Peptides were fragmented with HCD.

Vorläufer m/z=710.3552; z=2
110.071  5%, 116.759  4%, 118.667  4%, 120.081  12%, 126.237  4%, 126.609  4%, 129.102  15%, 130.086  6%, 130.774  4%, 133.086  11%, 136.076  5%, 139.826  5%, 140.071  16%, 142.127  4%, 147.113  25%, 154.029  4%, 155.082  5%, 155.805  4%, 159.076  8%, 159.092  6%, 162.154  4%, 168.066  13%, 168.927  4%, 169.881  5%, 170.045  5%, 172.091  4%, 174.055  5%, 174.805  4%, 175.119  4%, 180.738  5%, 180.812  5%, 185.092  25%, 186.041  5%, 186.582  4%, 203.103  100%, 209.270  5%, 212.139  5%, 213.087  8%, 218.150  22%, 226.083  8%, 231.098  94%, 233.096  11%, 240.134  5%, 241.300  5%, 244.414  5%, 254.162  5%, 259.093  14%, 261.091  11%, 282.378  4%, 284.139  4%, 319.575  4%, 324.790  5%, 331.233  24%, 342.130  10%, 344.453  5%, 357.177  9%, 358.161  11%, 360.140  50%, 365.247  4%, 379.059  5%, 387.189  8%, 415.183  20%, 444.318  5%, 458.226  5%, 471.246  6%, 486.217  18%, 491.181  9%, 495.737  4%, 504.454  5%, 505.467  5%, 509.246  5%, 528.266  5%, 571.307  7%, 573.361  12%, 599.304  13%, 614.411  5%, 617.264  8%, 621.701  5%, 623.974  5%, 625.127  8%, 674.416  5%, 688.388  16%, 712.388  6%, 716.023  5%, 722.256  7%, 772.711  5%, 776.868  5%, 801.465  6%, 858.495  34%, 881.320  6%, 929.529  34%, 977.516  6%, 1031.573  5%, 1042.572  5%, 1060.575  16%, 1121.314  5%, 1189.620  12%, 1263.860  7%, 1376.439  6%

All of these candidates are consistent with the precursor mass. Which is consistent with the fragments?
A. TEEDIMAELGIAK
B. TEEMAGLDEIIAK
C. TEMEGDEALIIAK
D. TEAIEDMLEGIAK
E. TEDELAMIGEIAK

TEEMAGLDEIIAK, option B. b and y ions matched to peaks: 7 for A, 14 for B, 8 for C, 5 for D and 5 for E.

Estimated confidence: near certain
Ion assignments:
- 147.113: y1
- 218.150: y2
- 331.233: y3
- 444.318: y4
- 573.361: y5
- 688.388: y6
- 801.465: y7
- 858.495: y8
- 929.529: y9
- 1060.575: y10
- 1189.620: y11
- 231.098: b2
- 360.140: b3
- 491.181: b4
- 129.102: y1-H2O
- 130.086: y1-NH3
- 213.087: b2-H2O
- 342.130: b3-H2O
- 203.103: a2
- 233.096: internal-EM-CO
- 259.093: internal-EE
- 261.091: internal-EM
- 357.177: internal-AGLD
- 358.161: internal-LDE
- 415.183: internal-GLDE
- 471.246: internal-LDEI